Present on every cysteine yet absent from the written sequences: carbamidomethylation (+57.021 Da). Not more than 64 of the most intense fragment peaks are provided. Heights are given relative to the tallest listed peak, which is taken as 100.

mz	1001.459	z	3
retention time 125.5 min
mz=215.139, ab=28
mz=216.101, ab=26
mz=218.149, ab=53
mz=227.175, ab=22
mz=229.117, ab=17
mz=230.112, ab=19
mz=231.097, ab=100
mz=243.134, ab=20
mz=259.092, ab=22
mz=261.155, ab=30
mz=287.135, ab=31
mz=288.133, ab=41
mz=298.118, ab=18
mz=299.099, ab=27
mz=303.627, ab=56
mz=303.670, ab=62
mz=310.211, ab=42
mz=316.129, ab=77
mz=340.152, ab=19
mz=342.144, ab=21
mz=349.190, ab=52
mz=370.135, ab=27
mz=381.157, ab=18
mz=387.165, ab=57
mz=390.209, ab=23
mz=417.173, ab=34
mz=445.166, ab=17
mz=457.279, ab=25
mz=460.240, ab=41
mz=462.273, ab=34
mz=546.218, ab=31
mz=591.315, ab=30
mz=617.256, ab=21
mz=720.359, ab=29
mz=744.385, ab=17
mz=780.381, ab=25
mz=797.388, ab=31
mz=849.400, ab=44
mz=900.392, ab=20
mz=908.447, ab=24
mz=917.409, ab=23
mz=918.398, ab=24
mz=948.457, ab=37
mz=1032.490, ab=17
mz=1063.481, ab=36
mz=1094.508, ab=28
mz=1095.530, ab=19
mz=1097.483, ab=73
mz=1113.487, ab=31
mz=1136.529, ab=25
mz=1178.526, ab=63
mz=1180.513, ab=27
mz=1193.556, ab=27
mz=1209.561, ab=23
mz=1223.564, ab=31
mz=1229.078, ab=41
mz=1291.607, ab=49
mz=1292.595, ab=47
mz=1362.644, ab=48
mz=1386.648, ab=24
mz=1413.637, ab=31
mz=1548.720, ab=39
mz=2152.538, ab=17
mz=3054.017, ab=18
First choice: TEWEALELTDHQ[Deamidated]WALDDVEEELMAK (prob. 0.55) / TEWEALELTDHQWALDDVEEELMAK as its M+1 isotope (prob. 0.15) / something else (prob. 0.30)
A deamidated peptide is hard to tell from a heavier isotope of the unmodified one.
Precursor neutral mass: 3001.355 Da
Fragment annotation under the best match: 218.149 (y2); 349.190 (y3); 462.273 (y4); 591.315 (y5); 720.359 (y6); 849.400 (y7); 1178.526 (y10); 1291.607 (y11); 1362.644 (y12); 1548.720 (y13); 1193.556 (y20²⁺); 1229.078 (y21²⁺); 1386.648 (y23²⁺); 231.097 (b2); 417.173 (b3); 546.218 (b4); 617.256 (b5); 387.165 (int. WEA)

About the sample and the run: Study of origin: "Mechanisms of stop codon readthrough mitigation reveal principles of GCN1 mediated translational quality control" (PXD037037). Organisms in this study: Caenorhabditis elegans and Homo sapiens. Peptides were produced with trypsin as the protease. For these measurements the instrument was Q Exactive HF and fragmentation was done by HCD.